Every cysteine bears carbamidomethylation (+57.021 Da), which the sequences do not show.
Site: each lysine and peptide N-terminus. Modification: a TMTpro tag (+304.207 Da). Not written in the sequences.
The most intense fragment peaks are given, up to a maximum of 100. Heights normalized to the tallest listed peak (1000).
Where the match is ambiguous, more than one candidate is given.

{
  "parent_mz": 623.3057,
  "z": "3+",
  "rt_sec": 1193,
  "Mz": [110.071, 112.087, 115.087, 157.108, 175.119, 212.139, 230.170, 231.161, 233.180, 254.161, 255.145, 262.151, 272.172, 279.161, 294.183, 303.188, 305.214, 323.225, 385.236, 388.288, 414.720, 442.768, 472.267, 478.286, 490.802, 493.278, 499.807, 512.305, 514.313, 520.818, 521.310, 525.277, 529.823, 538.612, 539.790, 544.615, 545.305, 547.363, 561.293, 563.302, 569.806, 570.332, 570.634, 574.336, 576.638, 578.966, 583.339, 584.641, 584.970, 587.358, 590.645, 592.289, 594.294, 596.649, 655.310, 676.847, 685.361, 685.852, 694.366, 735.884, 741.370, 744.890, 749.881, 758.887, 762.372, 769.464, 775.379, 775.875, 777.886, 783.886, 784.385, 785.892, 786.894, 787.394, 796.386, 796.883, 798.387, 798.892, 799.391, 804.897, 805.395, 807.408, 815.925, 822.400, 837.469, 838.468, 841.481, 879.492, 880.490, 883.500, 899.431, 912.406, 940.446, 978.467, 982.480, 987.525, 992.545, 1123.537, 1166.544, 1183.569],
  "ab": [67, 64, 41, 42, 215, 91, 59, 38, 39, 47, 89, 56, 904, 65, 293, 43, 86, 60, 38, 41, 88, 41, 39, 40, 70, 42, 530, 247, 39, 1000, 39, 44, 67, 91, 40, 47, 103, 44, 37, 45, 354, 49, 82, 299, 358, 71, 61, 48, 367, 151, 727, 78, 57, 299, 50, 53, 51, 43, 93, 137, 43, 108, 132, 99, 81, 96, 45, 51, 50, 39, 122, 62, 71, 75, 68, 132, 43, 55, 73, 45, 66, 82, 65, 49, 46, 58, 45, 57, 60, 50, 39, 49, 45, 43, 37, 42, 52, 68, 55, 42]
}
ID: RGS(+79.97)PEEAAEREPR
Estimated confidence: secure
Lower-ranked matches: nothing close
PTMs: phosphorylation on S3 | Chemical formula: C67[13C]7H124N23[15N]2O29P | Monoisotopic mass: 1866.8910 Da | Residues whose order the peaks leave open: G2-S3, P4-E6, A7-E9, R10-E11
Ion assignments:
175.119,y1
272.172,y2
279.161,y4²⁺
414.720,y7²⁺
1183.569,y10
592.289,y10²⁺
231.161,b1²⁺
157.108,y1-H2O
254.161,y2-H2O
255.145,y2-NH3
940.446,y8-NH3
1166.544,y10-NH3
655.310,y12-H3PO4²⁺
587.358,b3-H3PO4
294.183,b3-H3PO4²⁺
685.361,b10-H3PO4²⁺
749.881,b11-H3PO4²⁺
590.645,precursor-H3PO4³⁺
112.087,R-NH3 immonium
305.214,cleaved tag

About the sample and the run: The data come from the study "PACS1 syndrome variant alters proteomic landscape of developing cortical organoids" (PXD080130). Sample species: Homo sapiens. Sample details: material: cortical organoids. The proteins were cleaved with trypsin. Acquired on Orbitrap Fusion Lumos with HCD.